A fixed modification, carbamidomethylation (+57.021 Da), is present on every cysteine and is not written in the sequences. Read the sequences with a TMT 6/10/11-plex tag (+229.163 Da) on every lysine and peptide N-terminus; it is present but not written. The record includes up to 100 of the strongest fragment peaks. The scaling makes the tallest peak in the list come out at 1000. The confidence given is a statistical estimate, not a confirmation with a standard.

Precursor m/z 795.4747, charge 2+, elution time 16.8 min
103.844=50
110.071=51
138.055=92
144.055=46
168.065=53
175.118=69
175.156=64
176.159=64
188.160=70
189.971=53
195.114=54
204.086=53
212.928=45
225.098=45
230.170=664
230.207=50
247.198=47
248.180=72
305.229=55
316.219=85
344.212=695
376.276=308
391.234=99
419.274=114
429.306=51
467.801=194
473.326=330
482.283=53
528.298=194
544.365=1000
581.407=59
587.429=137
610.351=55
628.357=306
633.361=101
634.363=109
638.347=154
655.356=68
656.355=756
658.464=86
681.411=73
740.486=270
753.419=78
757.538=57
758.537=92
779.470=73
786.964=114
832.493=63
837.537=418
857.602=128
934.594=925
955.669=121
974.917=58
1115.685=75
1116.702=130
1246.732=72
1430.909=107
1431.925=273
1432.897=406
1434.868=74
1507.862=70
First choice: NPSQPPPVPAK (99%)
Mods: only the fixed ones | Calculated mass: 1588.9343 Da | Cleavages seen: 7 of 10 | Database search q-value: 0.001 | Measured neutral mass: 1588.935 Da | Order taken from the database: P2-S3, P7-V8, P9-A10
Peak assignments: [(195.11, "int(PP)"), (230.17, "whole tag"), (316.22, "a1"), (344.21, "b1"), (376.28, "y1"), (391.23, "int(PPPV)"), (419.27, "y6++"), (467.80, "y7++"), (528.30, "b3"), (544.37, "y3"), (628.36, "a4"), (638.35, "b4-H2O"), (656.36, "b4"), (740.49, "y5"), (786.96, "precursor-NH3++"), (837.54, "y6"), (934.59, "y7"), (1246.73, "y10")]

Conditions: Organism(s): Gallus gallus. Sample conditions: strain: specific-pathogen-free chicken; material: bursa of Fabricius; fraction: 8. The sample was digested using trypsin. For these measurements the instrument was Q Exactive Plus and fragmentation was done by HCD.